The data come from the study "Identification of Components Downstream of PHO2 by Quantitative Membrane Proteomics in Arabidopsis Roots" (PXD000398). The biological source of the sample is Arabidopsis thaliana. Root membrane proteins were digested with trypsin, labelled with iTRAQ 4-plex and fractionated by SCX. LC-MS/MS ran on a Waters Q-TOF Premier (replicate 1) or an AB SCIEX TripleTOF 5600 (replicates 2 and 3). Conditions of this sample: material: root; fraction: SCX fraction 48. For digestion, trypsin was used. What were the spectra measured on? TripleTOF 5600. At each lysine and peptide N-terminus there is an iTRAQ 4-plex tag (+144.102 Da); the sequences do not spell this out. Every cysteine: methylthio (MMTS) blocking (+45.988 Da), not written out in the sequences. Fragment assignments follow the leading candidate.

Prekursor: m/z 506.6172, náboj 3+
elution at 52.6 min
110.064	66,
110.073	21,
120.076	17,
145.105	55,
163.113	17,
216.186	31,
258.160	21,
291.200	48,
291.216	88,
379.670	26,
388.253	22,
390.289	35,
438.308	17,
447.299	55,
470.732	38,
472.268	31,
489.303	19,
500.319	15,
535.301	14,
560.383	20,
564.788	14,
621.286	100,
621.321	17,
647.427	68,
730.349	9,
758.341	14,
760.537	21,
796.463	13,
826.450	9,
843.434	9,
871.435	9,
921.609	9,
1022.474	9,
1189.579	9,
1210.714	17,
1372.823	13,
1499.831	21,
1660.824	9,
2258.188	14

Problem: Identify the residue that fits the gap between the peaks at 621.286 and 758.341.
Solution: A gap of 137.055 fits histidine (H), residue mass 137.059.

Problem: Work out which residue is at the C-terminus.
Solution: Lysine (K).

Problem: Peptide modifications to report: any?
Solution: No, there is none to report.

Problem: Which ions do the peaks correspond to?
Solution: b4 = 621.286; y1 = 291.216; y5 = 647.427; y3 = 447.299; b7-H2O^2 = 470.732; y2 = 390.289; a1 = 216.186; b5^2 = 379.670; Imm-H = 110.073; y4 = 560.383; b9^2 = 564.788; b5 = 758.341; a5 = 730.349; a6 = 843.434; b6 = 871.435

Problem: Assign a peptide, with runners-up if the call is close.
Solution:
- VICDHLSLGVK (prob. 99%)

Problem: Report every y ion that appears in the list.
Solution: y1, y2, y3, y4 and y5.

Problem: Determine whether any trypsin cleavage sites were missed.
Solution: None.